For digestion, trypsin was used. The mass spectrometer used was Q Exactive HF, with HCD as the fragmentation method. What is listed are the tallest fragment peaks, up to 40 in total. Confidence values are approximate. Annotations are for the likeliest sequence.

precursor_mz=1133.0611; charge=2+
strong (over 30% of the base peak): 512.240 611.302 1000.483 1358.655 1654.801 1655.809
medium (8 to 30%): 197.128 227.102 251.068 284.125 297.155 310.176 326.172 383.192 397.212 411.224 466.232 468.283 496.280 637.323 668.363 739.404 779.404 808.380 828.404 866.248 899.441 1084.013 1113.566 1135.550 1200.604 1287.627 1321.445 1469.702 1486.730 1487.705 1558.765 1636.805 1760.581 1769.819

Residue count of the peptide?
Number of residues: 22.

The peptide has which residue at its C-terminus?
Lysine, written K.

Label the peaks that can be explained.
b2 (197.128), internal PE (227.102), internal PEG (284.125), internal PAQ (297.155), y2 (310.176), b3 (326.172), b4 (383.192), internal PEGL (397.212), y3 (411.224), a5 (468.283), b5 (496.280), internal PEGLD (512.240), b6 (611.302), y6 (668.363), y7 (739.404), b8 (779.404), y8 (899.441), y9 (1000.483), y10 (1113.566), y11 (1200.604), y12 (1287.627), y13 (1358.655), y14-NH3 (1469.702), y14 (1486.730), y16-H2O (1636.805), b17 (1654.801), b17 isotope (1655.809), y17 (1769.819)

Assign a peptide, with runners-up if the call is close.
#1 VPEGLDPAQASSITC[+57.0215]AGVTTYK (very high, 99%)

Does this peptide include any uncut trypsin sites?
No missed cleavages.

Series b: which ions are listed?
b2, b3, b4, b5, b6, b8 and b17.

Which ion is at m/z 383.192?
For m/z 383.192, the assignment is b4: the first 4 residues (VPEG), charge 1+.